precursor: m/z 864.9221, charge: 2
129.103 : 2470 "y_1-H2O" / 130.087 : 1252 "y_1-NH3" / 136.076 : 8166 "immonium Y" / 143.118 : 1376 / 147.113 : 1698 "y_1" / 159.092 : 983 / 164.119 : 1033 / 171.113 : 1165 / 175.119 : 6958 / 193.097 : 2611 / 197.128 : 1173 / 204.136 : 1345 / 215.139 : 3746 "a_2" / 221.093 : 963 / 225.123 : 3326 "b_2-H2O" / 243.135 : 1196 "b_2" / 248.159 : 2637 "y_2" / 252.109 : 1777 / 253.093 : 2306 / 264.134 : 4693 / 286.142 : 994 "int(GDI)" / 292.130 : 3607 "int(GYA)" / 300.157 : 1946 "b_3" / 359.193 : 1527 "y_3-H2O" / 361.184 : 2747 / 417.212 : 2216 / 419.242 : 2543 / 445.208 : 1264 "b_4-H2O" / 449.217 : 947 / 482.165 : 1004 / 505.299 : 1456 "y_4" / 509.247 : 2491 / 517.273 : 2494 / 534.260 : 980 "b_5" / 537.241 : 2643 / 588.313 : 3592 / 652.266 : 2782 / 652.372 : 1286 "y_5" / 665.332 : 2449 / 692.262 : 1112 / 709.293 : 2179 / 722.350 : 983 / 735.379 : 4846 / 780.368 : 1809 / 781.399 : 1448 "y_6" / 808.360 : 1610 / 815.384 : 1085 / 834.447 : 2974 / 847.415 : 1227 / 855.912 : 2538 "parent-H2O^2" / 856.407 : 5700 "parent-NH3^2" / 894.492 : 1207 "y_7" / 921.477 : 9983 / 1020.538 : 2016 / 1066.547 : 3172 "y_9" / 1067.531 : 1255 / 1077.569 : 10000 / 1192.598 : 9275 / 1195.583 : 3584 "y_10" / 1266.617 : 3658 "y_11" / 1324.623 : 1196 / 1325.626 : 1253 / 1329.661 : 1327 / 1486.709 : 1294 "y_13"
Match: ELGYAEGDIEFKETK
How sure: 99%
Precursor mass error: +2.5 ppm
Matched intensity: 36%
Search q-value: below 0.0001

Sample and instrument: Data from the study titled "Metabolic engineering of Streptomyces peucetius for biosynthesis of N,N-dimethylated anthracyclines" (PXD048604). The specimen is from Streptomyces peucetius subsp. caesius. The enzyme used for digestion was trypsin. Instrument = Q Exactive HF; fragmentation = HCD.